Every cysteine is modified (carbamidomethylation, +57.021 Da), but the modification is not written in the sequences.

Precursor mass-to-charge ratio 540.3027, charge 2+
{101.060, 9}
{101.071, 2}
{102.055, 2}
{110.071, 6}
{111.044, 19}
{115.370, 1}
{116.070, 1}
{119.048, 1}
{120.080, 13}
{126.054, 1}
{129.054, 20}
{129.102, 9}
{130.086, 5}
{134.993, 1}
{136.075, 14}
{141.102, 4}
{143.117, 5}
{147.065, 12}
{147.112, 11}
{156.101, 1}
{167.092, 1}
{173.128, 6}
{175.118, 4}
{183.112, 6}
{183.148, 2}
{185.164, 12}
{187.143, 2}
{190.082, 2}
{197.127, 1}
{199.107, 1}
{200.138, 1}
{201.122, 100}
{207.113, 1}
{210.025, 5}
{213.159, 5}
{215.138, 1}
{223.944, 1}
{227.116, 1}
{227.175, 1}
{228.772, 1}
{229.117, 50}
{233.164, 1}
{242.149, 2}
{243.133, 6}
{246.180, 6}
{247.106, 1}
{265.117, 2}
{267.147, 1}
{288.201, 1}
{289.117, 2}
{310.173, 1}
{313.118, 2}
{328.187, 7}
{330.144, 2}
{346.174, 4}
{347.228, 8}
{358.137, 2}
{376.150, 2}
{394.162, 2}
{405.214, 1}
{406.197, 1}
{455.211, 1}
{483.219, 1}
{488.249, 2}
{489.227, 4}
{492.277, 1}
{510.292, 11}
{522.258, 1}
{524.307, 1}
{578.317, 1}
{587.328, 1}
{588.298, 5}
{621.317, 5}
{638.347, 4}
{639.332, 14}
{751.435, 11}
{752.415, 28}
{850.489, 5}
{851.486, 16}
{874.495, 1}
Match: DLVLQ[+0.9840]YTVK, 98%
Chemical formula: C50H82N10O16
Precursor error: -0.2 ppm
Explained intensity: 62%
Cleavages seen: 7 of 8
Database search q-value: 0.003
Source protein: Calreticulin (crtA, Q23858)
Taxon: Dictyostelium discoideum
Measured neutral mass: 1078.591 Da
Order not fixed by the main ion series: D1-L2
Fragment assignments: 129.102 [y1-H2O]; 130.086 [y1-NH3]; 136.075 [immonium Y]; 147.112 [y1]; 185.164 [LV-CO internal]; 201.122 [a2]; 213.159 [LV internal]; 215.138 [LQ[+0.9840]-CO internal]; 229.117 [b2]; 243.133 [LQ[+0.9840] internal]; 246.180 [y2]; 247.106 [YT-H2O internal]; 265.117 [YT internal]; 310.173 [b3-H2O]; 328.187 [b3]; 347.228 [y3]; 376.150 [Q[+0.9840]YT-H2O internal]; 394.162 [Q[+0.9840]YT internal]; 406.197 [LQ[+0.9840]Y internal]; 492.277 [y4-H2O]; 510.292 [y4]; 621.317 [y5-H2O]; 639.332 [y5]; 752.415 [y6]; 851.486 [y7]

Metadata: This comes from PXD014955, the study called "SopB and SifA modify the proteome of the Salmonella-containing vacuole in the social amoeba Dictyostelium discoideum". Species listed for the study: Dictyostelium discoideum and Salmonella enterica subsp. enterica serovar Typhimurium str. 14028S. Sample details: fraction: gel slice 5. enzyme=trypsin. Which instrument and fragmentation? Q Exactive and HCD.